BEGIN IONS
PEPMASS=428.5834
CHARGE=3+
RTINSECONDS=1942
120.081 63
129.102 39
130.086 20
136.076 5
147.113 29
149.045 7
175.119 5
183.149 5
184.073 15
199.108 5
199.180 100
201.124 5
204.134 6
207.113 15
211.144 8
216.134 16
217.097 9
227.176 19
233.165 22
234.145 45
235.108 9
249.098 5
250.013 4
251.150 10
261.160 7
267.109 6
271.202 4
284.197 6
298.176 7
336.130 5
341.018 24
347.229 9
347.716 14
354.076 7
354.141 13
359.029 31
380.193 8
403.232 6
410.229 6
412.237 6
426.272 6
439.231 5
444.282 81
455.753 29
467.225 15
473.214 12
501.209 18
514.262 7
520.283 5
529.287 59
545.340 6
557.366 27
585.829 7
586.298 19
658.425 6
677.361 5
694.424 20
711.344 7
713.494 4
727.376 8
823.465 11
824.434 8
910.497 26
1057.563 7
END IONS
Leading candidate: IIFSEHLPLSK
Reliability: very high, 99%
Mods: none | Monoisotopic mass: 1282.7285 Da | Mass error: -0.1 ppm | Bonds covered: 10 of 10 | Protein: Exosome complex exonuclease RRP44 (DIS3, Q9Y2L1) | Precursor neutral mass: 1282.728 Da | Stretches of unproven order: none
Annotation:
m/z 199.180: a2
m/z 444.282: y4
m/z 120.081: imm F
m/z 529.287: y9++
m/z 234.145: y2
m/z 129.102: y1-H2O
m/z 147.113: y1
m/z 455.753: y8++
m/z 557.366: y5
m/z 910.497: y8
m/z 233.165: internal IF-CO
m/z 694.424: y6
m/z 130.086: y1-NH3
m/z 227.176: b2
m/z 501.209: internal FSEH
m/z 216.134: y2-H2O
m/z 467.225: internal SEHL
m/z 207.113: internal FS-CO
m/z 347.716: y6++
m/z 354.141: internal SEH
m/z 823.465: y7
m/z 251.150: internal HL
m/z 235.108: internal FS
m/z 217.097: internal FS-H2O
m/z 347.229: y3
m/z 727.376: b6
m/z 380.193: internal EHL
m/z 211.144: internal LP
m/z 298.176: internal PLS
m/z 261.160: internal IF
m/z 1057.563: y9
m/z 585.829: y10++
m/z 267.109: internal EH
m/z 403.232: y7-H2O++
m/z 412.237: y7++
m/z 426.272: y4-H2O
m/z 183.149: internal LP-CO
m/z 520.283: y9-H2O++
m/z 201.124: internal LS
m/z 336.130: internal SEH-H2O
m/z 249.098: internal EH-H2O

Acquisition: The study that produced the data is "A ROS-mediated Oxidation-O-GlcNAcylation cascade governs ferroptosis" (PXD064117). The biological material was derived from Homo sapiens. Sample conditions: material: gel band of OGT protein; extract: SDS-PAGE in-gel trypsin digest. The sample was digested using trypsin. Note that the data were acquired on Orbitrap Fusion Lumos with HCD fragmentation.